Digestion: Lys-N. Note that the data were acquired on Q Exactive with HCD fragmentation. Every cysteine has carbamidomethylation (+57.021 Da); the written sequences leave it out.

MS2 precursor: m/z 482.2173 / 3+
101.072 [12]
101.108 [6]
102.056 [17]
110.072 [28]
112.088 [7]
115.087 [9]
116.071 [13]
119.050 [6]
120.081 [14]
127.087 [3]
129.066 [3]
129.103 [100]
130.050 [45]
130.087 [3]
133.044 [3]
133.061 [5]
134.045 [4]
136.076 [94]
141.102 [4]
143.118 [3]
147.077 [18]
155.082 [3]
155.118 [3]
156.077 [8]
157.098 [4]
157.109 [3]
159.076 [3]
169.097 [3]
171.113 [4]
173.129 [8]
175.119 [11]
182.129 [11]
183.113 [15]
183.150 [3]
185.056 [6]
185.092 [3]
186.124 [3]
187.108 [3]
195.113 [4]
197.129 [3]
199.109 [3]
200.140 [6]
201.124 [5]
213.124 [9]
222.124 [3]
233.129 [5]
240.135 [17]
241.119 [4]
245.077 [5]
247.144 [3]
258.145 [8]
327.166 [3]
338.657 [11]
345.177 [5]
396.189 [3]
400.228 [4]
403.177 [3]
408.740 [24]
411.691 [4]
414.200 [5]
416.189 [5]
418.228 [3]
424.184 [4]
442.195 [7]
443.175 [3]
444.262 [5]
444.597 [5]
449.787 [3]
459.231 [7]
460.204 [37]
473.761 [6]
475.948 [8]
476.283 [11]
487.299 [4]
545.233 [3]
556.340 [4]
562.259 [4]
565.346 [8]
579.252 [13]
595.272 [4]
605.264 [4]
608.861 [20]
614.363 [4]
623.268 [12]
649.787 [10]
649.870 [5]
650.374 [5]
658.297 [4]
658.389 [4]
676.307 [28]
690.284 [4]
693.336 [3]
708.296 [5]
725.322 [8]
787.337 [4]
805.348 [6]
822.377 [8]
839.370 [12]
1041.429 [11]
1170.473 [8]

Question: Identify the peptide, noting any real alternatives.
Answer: KESDYPYRGSDQ (0.99)

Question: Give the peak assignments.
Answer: imm(Q) (101.072) | a(1)+ (101.108) | imm(E) (102.056) | imm(R-NH3) (112.088) | y(1)-H2O+ (129.066) | y(1)-NH3+ (130.050) | imm(Y) (136.076) | y(1)+ (147.077) | b(2)-H2O+ (240.135) | b(2)-NH3+ (241.119) | y(2)-NH3+ (245.077) | b(2)+ (258.145) | b(3)-H2O+ (327.166) | b(3)+ (345.177) | y(7)-NH3++ (403.177) | y(7)++ (411.691) | int(RGSD) (416.189) | b(7)++ (442.195) | b(4)-NH3+ (443.175) | b(4)+ (460.204) | y(5)-NH3+ (545.233) | y(5)+ (562.259) | a(5)+ (595.272) | b(5)+ (623.268) | b(11)++ (649.787) | int(PYRGSD) (676.307) | y(6)-NH3+ (708.296) | y(6)+ (725.322) | y(7)-NH3+ (805.348) | y(7)+ (822.377) | y(10)-NH3+ (1170.473)

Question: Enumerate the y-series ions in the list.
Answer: y1, y5, y6 and y7.

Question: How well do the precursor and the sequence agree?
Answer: The m/z should be 482.2162 in theory, so the error is +2.4 ppm.

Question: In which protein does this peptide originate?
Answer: Pept_C1 domain-containing protein (A0A1I8IVL0), residues 1035 to 1046; the same sequence is also encoded elsewhere (other genes: 5).

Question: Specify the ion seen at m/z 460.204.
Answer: The signal at m/z 460.204 corresponds to b(4)+, namely the first 4 residues (KESD), charge 1+.